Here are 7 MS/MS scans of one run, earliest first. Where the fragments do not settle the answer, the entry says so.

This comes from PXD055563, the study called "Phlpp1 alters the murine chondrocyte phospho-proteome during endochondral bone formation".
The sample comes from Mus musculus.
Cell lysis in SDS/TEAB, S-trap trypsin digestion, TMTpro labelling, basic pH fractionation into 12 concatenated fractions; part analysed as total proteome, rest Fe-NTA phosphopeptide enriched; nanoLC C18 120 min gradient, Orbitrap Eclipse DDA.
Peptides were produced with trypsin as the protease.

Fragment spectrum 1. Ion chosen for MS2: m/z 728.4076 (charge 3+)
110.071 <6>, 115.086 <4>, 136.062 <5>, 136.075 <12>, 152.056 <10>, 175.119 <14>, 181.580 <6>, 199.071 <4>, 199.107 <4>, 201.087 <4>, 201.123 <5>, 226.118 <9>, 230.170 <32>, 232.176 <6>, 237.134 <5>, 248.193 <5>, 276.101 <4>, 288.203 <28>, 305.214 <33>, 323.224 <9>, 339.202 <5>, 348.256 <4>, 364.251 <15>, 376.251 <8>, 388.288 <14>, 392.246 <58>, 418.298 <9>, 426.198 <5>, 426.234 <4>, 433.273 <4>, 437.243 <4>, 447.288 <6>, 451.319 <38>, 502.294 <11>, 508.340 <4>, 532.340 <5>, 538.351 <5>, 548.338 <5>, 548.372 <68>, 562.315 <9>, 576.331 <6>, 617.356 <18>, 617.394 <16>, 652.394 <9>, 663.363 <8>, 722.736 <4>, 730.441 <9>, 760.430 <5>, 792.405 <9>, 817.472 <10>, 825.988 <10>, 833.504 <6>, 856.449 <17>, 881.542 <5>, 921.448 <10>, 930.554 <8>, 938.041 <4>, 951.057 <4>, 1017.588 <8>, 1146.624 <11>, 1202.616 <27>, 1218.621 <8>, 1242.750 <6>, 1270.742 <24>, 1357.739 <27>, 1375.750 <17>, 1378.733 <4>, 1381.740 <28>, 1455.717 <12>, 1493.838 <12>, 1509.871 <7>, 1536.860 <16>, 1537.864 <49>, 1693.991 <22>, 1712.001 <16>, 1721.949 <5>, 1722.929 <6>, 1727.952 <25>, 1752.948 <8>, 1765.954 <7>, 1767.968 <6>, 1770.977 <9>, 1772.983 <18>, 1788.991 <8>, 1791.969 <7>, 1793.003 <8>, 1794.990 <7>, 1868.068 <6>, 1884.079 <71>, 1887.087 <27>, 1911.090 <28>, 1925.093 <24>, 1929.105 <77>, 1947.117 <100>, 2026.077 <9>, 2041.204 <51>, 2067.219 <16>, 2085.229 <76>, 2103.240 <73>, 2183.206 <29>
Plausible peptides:
  [TMTpro]-SPQLSLSPRPTS[Phospho]PK[TMTpro] 98%
Bonds covered: 9 of 13 | Protein match: Protein Wiz (Wiz, O88286) | Location: 1039-1052
Peaks accounted for:
cleaved tag 305.214
internal PQL 339.202
a1 364.251
b1 392.246
internal PQLS 426.234
y1 451.319
y2 548.372
b3 617.356
y3-98 617.394
prec-17(3+) 722.736
b4 730.441
b5 817.472
b6 930.554
b7 1017.588
a9 1242.750
b9 1270.742
b12-98 1537.864
y13-98 1693.991
y13 1791.969
prec 2183.206

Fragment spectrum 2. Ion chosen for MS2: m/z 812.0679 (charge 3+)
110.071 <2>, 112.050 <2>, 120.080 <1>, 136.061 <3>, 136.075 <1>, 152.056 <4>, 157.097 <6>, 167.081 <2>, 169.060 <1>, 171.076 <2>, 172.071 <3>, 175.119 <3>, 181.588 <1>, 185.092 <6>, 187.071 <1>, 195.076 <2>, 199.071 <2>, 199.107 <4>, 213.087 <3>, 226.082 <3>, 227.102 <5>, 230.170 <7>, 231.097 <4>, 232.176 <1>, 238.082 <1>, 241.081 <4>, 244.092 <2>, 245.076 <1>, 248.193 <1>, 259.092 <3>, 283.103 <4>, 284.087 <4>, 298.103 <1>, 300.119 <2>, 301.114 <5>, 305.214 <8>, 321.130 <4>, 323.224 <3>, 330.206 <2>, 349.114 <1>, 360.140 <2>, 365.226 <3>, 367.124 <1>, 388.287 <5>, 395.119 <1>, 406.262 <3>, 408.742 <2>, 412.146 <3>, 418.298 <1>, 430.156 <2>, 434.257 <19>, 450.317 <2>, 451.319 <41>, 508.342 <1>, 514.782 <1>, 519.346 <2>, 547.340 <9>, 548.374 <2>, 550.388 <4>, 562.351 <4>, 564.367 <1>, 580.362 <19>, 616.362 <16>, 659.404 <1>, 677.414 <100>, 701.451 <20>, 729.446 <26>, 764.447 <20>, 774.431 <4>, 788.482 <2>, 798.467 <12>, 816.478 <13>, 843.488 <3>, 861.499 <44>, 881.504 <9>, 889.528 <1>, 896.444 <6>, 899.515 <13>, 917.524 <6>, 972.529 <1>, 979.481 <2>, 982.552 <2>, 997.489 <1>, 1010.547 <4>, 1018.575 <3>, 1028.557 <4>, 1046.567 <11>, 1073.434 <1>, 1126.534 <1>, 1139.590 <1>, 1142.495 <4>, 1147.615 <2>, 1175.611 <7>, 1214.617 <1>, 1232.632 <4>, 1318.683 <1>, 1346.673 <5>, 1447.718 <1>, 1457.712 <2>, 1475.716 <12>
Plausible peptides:
  [TMTpro]-ELS[Phospho]LSTEEGNEPSPEK[TMTpro] 99%
Bonds covered: 7 of 15 | Protein match: Transcription factor HIVEP2 (Hivep2, Q3UHF7) | Location: 2411-2426
Peaks accounted for:
internal PS-28 157.097
internal PS-18 167.081
internal EG-18 169.060
internal GN 172.071
internal PS 185.092
internal EG 187.071
internal EP-28 199.107
internal TE-18 213.087
internal NE-18 226.082
internal EP 227.102
internal TE 231.097
internal EE-18 241.081
internal NE 244.092
internal EE 259.092
internal EGN-18 283.103
internal EGN 301.114
cleaved tag 305.214
y3-18(2+) 330.206
internal TEE 360.140
a1 406.262
internal EEGN 430.156
b1 434.257
y1 451.319
a2 519.346
b2 547.340
y2-18 562.351
y2 580.362
b3-98 616.362
y3-18 659.404
y3 677.414
b4-98 729.446
y4 764.447
b5-98 816.478
y5-18 843.488
y5 861.499
b5-18 896.444
b6-98 917.524
y6-18 972.529
b6-18 997.489
b7-98 1046.567
b7-18 1126.534
b8-98 1175.611
b9-98 1232.632
b10-98 1346.673
b11-98 1475.716

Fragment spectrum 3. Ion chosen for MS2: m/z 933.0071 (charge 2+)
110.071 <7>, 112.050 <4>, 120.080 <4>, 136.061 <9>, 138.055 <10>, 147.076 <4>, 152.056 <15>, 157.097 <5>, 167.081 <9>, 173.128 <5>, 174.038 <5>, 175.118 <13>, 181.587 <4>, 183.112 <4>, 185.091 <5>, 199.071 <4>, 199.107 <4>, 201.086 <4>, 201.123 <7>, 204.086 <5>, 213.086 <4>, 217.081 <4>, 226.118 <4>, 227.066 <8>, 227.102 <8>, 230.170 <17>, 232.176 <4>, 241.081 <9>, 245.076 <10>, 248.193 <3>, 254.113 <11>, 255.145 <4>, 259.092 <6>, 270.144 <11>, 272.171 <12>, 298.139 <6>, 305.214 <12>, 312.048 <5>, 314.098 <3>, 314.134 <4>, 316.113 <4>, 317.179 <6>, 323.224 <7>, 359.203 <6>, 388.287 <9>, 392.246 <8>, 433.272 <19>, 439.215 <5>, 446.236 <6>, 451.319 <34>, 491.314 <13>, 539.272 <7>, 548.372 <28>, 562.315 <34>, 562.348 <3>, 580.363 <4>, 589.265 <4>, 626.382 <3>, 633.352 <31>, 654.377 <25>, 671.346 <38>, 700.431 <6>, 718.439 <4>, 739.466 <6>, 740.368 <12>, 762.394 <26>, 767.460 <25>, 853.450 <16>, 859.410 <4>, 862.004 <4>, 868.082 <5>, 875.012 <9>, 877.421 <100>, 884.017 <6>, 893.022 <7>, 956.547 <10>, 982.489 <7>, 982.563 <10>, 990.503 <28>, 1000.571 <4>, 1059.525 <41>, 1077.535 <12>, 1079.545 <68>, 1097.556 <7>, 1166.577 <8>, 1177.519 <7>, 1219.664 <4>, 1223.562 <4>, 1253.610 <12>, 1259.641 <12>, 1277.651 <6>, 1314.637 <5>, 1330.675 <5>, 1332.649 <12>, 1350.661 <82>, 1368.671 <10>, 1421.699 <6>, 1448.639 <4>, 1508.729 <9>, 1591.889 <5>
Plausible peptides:
  [TMTpro]-SVYLPGQTS[Phospho]PK[TMTpro] 65%
  [TMTpro]-SVYLPGQT[Phospho]SPK[TMTpro] 20%
Protein match: BTB/POZ domain-containing protein 7 (Btbd7, Q8CFE5) | Location: 986-996
Peaks accounted for for the first candidate:
cleaved tag 305.214
b1 392.246
y1 451.319
b2 491.314
y2 548.372
a3 626.382
b3 654.377
y4-98 718.439
a4 739.466
b4 767.460
prec-98(2+) 884.017
y7-98 1000.571
b9-98 1219.664

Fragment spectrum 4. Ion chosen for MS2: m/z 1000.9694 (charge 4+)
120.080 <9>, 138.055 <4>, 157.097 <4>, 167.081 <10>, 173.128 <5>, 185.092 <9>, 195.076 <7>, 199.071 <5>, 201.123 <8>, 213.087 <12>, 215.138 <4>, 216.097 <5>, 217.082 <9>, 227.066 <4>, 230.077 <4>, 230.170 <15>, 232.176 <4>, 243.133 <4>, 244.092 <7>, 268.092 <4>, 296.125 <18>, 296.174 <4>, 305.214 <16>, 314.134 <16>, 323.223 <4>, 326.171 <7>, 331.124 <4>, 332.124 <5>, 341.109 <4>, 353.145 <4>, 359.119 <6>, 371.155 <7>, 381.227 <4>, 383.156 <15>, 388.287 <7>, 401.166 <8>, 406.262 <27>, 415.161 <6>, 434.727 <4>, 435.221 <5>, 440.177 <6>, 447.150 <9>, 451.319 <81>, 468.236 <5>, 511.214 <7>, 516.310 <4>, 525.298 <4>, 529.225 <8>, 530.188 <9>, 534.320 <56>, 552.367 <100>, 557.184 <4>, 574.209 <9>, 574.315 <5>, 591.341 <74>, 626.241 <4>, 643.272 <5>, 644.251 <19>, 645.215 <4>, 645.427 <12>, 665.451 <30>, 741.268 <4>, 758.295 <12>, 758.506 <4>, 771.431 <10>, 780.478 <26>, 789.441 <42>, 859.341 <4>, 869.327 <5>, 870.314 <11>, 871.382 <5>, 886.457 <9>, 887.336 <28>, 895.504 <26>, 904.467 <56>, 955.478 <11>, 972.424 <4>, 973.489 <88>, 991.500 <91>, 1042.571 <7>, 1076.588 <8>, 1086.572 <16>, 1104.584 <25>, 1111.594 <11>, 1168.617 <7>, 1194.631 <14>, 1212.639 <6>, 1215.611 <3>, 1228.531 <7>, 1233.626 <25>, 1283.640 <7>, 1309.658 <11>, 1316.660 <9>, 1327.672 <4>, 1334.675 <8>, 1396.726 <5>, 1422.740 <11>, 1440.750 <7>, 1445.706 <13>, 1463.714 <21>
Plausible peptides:
  [TMTpro]-TQGPTDSLETEPSESQDNEILDTS[Phospho]FDDLTK[TMTpro] 90%
  [TMTpro]-TQGPTDSLETEPSESQDNEILDT[Phospho]SFDDLTK[TMTpro] 5%
Bonds covered: 16 of 29 | Protein match: Ribonuclease P protein subunit p38 (Rpp38, Q80UU2) | Location: 207-236
Peaks accounted for for the first candidate:
F immonium 120.080
internal PS-28 157.097
internal PS-18 167.081
internal SL-28 173.128
internal PS 185.092
internal TD-18 199.071
internal SL 201.123
internal LT 215.138
internal SQ 216.097
internal TD 217.082
internal DN 230.077
internal LE 243.133
internal QD 244.092
internal PTD-18 296.125
cleaved tag 305.214
internal PTD 314.134
internal SQD 331.124
internal DNE-18 341.109
internal DNE 359.119
internal GPTD 371.155
internal PTDS 401.166
b1 406.262
y1 451.319
b2-18 516.310
internal PSESQ 529.225
b2 534.320
y2 552.367
b3-17 574.315
b3 591.341
internal PSESQD 644.251
y3 665.451
b5-18 771.431
y4 780.478
b5 789.441
b6-18 886.457
y5 895.504
b6 904.467
b7-18 973.489
b7 991.500
y6 1042.571
a8 1076.588
b8-18 1086.572
b8 1104.584
y7-98 1111.594
y8-98 1212.639
b9-18 1215.611
b9 1233.626
b10-18 1316.660
y9-98 1327.672
b10 1334.675
y10-98 1440.750
b11-18 1445.706
b11 1463.714

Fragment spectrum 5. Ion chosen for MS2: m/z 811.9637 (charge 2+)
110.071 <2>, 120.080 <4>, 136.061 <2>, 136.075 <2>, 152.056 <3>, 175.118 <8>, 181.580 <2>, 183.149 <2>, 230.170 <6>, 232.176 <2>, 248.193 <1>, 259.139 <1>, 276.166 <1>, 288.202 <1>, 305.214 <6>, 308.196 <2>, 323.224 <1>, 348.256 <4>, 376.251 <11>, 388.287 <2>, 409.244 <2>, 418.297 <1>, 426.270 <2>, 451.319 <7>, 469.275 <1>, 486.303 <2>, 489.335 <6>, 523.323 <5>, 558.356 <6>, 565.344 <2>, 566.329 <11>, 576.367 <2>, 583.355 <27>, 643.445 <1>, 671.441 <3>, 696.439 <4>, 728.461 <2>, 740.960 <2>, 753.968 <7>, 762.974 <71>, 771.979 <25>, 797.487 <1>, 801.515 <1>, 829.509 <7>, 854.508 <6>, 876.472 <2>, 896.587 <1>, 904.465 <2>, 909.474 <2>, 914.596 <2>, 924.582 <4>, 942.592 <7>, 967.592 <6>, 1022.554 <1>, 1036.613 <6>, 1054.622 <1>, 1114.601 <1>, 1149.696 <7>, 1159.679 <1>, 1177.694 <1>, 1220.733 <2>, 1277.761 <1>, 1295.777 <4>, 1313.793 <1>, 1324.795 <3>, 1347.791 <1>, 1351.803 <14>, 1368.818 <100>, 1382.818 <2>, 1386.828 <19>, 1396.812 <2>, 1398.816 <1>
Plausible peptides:
  [TMTpro]-ALS[Phospho]LGTIPPLTR 99%
Bonds covered: 10 of 11 | Protein match: Transmembrane protein 201 (Tmem201, A2A8U2) | Location: 452-463
Peaks accounted for:
y1 175.118
y2-17 259.139
y2 276.166
cleaved tag 305.214
internal IPP 308.196
a1 348.256
b1 376.251
internal TIPP 409.244
y4-17 469.275
y4 486.303
b2 489.335
b3-98 558.356
y5-18 565.344
y5-17 566.329
y5 583.355
b4-98 671.441
y6 696.439
b5-98 728.461
prec-98(2+) 762.974
y7 797.487
b6-98 829.509
y8 854.508
b6-18 909.474
b7-98 942.592
y9 967.592
b7-18 1022.554
y10-98 1036.613
y11-98 1149.696

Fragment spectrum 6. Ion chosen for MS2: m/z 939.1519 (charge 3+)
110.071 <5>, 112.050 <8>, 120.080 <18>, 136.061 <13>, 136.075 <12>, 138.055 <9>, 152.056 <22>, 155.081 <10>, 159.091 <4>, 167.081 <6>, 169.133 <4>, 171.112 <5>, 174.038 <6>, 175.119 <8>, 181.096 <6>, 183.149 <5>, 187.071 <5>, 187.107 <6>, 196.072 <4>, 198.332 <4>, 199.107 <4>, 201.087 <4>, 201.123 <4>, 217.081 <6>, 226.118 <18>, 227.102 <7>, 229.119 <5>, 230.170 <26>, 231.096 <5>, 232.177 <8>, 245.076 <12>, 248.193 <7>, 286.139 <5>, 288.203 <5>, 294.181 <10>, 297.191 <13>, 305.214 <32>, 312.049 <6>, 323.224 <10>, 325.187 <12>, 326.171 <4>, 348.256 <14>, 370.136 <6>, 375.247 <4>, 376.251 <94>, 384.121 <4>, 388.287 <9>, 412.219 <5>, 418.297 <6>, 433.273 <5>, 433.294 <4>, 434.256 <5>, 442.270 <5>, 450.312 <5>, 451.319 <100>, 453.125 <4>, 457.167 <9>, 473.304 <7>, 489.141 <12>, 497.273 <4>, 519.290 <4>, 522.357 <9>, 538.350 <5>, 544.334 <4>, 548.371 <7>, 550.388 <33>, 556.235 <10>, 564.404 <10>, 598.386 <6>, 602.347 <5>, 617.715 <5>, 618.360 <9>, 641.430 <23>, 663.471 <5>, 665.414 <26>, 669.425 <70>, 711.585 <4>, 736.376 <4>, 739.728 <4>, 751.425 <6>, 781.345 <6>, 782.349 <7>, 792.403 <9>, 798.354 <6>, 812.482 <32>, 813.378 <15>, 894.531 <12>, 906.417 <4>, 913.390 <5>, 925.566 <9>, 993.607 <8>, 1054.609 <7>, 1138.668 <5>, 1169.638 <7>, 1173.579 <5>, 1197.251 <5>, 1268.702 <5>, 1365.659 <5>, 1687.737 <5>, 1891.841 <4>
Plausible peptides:
  [TMTpro]-APPVPGAVS[Phospho]GGSGEVDELFDVK[TMTpro] 65%
  [TMTpro]-APPVPGAVSGGS[Phospho]GEVDELFDVK[TMTpro] 35%
Protein match: Coatomer subunit epsilon (Cope, O89079) | Location: 2-23
Peaks accounted for for the first candidate:
F immonium 120.080
internal PG 155.081
internal AV 171.112
internal GE 187.071
internal EV-28 201.123
internal DE-28 217.081
internal PGA 226.118
internal EV 229.119
internal DE 245.076
internal GEV 286.139
internal PPV 294.181
cleaved tag 305.214
internal VPGA 325.187
a1 348.256
b1 376.251
y1 451.319
b2 473.304
y6-17(2+) 519.290
y2 550.388
a4 641.430
y3 665.414
b4 669.425
y4 812.482
b7 894.531
y5 925.566
b8 993.607
y6 1054.609
y7 1169.638
y8 1268.702

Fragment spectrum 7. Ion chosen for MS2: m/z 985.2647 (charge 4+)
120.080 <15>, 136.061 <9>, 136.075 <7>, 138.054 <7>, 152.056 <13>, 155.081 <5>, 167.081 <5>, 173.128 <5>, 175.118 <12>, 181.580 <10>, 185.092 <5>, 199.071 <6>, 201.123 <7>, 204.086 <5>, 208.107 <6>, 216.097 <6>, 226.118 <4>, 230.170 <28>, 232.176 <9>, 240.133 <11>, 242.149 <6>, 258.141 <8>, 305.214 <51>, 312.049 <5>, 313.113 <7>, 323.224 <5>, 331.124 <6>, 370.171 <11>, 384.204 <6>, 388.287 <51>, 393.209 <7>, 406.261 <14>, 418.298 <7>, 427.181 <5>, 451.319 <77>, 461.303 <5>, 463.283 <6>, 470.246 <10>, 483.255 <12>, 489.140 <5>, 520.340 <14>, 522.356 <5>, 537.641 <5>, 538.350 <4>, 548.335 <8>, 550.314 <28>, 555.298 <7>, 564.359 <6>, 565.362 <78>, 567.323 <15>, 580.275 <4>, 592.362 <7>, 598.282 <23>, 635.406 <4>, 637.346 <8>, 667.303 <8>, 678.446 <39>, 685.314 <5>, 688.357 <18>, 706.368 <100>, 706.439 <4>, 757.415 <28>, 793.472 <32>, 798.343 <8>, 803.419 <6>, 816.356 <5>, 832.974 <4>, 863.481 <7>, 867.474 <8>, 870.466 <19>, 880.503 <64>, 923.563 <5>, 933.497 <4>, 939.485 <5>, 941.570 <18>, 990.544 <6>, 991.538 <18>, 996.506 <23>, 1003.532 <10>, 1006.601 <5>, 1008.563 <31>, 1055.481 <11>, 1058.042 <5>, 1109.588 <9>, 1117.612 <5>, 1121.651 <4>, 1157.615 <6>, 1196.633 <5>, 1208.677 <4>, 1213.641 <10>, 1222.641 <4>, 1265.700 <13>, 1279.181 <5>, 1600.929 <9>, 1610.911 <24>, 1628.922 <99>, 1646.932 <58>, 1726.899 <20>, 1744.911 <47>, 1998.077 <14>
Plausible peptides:
  [TMTpro]-TGSSS[Phospho]PPGGLSK[TMTpro]PGSQLDSMLGSLQSDLNK[TMTpro] 95%
Bonds covered: 14 of 29 | Protein match: Paxillin (Pxn, Q8VI36) | Location: 318-347
Peaks accounted for:
internal PG 155.081
internal LS-28 173.128
internal LS 201.123
internal SQ 216.097
internal QL 242.149
cleaved tag 305.214
internal QSD-18 313.113
internal QSD 331.124
internal PGSQ 370.171
b1 406.261
y1 451.319
b2 463.283
internal PGSQL 483.255
internal SK[TMTpro] 520.340
y2-17 548.335
b3 550.314
y2 565.362
internal PGSQLD 598.282
b4 637.346
y3 678.446
b5-98 706.368
y4 793.472
b6-98 803.419
y5-17 863.481
y5 880.503
y6-18 990.544
y6-17 991.538
y6 1008.563
y7 1121.651
y8 1208.677
y9 1265.700
b12-98 1646.932
b12-18 1726.899
b12 1744.911